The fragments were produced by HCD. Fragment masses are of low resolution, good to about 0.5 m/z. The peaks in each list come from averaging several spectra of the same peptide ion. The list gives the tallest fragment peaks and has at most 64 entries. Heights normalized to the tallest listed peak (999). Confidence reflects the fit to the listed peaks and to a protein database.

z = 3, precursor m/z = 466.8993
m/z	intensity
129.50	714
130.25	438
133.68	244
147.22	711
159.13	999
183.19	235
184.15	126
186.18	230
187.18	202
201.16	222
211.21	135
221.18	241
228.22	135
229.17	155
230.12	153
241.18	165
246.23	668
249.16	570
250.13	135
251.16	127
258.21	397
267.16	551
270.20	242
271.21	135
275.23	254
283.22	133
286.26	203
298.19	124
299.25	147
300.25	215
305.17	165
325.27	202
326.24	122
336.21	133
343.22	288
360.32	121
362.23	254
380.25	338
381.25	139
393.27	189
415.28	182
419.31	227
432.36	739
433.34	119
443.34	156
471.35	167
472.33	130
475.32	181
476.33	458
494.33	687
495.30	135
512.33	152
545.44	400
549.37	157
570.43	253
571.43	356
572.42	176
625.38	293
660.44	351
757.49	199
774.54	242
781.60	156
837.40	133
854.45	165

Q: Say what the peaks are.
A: 147.22: y1 +K, 246.23: y2 +V, 432.36: y3 +W, 545.44: y4 +L, 660.44: y5 +D, 774.54: y6 +N, 267.16: b2 +EH, 380.25: b3 +L, 494.33: b5 +GG, 625.38: b6 +M, 854.45: b8 +ND, 228.22: y2-H2O, 415.28: y3-NH3, 757.49: y6-NH3, 249.16: b2-H2O, 362.23: b3-H2O, 476.33: b5-H2O, 475.32: b9-H2O²⁺, 159.13: Imm-W, 433.34: y3 iso1, 495.30: b5 iso1

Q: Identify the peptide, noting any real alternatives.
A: EHLGGMNDLWVK, secure